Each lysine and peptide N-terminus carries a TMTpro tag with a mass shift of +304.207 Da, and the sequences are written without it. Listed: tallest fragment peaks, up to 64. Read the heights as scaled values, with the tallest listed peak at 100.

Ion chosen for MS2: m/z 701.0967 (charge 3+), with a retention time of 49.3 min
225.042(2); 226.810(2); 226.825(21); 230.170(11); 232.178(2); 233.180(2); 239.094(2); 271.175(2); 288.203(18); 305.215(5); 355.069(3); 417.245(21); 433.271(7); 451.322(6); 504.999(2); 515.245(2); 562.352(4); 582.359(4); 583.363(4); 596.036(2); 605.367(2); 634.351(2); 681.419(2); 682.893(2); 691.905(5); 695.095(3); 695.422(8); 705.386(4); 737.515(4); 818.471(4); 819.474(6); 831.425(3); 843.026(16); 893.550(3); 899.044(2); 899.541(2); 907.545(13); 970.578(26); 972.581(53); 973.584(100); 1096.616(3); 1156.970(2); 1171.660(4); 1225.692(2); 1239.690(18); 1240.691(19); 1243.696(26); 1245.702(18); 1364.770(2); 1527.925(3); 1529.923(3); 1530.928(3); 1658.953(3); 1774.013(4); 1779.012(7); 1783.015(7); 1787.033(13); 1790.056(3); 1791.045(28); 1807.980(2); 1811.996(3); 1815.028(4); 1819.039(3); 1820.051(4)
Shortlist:
1. KKTELGDELR (prob. 90%)
Modified residues: only the fixed ones | Formula: C74[13C]21H164N18[15N]6O27 | Calculated monoisotopic mass: 2100.2724 Da | Error: -2.0 ppm | Explained intensity: 18% | Bond coverage: 4 of 9 | Measured neutral mass: 2100.268 Da | Residues whose order the peaks leave open: K2-T3, E4-D7, L9-R10
Explained peaks:
y2: 288.203
y3: 417.245
y7: 831.425
y9: 1364.770
y9^2: 682.893
b1: 737.515
b7^2: 843.026
b8^2: 907.545
y2-NH3: 271.175
y4-NH3: 515.245
parent-H2O^3: 695.095
parent-NH3^3: 695.422
intact tag: 305.215

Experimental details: The digesting enzyme was trypsin. Data acquired on Orbitrap Fusion Lumos.